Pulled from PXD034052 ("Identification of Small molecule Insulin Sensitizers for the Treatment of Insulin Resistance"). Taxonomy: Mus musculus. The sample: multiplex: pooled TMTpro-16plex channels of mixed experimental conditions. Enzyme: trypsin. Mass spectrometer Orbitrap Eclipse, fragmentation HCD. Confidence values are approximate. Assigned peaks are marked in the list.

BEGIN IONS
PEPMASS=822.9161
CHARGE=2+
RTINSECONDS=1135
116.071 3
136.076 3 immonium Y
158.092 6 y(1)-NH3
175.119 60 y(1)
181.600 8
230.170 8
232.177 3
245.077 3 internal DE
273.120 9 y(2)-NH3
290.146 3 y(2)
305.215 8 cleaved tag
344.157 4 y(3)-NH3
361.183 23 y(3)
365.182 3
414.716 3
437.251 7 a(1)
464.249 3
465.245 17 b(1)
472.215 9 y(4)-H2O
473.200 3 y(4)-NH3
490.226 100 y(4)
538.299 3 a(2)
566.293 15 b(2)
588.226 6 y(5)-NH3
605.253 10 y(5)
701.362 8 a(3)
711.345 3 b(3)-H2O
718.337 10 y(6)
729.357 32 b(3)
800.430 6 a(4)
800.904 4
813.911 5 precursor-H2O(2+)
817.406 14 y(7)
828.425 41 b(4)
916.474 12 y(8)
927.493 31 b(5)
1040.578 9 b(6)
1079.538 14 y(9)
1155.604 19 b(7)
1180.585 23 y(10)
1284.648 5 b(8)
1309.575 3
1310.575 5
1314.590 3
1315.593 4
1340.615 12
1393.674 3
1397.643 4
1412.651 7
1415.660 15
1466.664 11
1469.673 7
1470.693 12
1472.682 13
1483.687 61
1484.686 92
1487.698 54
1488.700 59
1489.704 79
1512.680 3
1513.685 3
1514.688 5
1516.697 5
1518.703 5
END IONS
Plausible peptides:
* [TMTpro]-C[Carbamidomethyl]TYVVLDEADR (confident)
PTMs: a TMTpro tag on the N-terminus and carbamidomethylation on C1
Calculated monoisotopic mass: 1643.8150 Da
Bonds covered: 10 of 10
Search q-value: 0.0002
Protein: Probable ATP-dependent RNA helicase DDX23 (Ddx23, D3Z0M9)
Species: Mus musculus
Precursor neutral mass: 1643.818 Da
Stretches of unproven order: none